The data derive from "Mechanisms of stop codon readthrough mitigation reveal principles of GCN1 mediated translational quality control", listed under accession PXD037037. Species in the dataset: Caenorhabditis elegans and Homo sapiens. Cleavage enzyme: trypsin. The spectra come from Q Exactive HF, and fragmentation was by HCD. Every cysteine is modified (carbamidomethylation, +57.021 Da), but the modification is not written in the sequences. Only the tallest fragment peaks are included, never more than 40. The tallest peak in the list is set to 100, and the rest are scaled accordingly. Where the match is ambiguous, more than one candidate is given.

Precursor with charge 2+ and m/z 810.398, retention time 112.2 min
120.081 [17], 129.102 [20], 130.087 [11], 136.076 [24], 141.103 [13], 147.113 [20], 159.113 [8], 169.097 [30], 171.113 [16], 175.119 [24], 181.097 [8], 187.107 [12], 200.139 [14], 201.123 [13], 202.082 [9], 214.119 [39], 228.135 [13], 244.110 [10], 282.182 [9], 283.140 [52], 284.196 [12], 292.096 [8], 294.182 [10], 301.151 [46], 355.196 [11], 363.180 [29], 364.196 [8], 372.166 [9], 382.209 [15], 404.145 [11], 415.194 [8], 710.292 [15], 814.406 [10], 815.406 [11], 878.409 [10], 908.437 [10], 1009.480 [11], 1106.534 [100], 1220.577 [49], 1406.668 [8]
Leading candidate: VNSVNPTVVMTDMGR [high, 99%]
PTMs: none
Matched intensity: 64%
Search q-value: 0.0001
Protein's organism: Caenorhabditis elegans
Neutral mass: 1618.781 Da
Order not shown by the fragments: V1-N2, M10-D12, M13-G14
Peaks accounted for:
120.081 [17] <none>, 129.102 [20] <none>, 130.087 [11] <none>, 136.076 [24] <none>, 141.103 [13] <none>, 147.113 [20] <none>, 159.113 [8] <int SV-CO>, 169.097 [30] <int SV-H2O>, 171.113 [16] <none>, 175.119 [24] <y1>, 181.097 [8] <none>, 187.107 [12] <int SV>, 200.139 [14] <none>, 201.123 [13] <int TV>, 202.082 [9] <int NS>, 214.119 [39] <b2>, 228.135 [13] <none>, 244.110 [10] <none>, 282.182 [9] <none>, 283.140 [52] <b3-H2O>, 284.196 [12] <none>, 292.096 [8] <none>, 294.182 [10] <none>, 301.151 [46] <b3>, 355.196 [11] <none>, 363.180 [29] <y3>, 364.196 [8] <none>, 372.166 [9] <none>, 382.209 [15] <b4-H2O>, 404.145 [11] <none>, 415.194 [8] <int NSVN>, 710.292 [15] <y6>, 814.406 [10] <none>, 815.406 [11] <none>, 878.409 [10] <none>, 908.437 [10] <y8>, 1009.480 [11] <y9>, 1106.534 [100] <y10>, 1220.577 [49] <y11>, 1406.668 [8] <y13>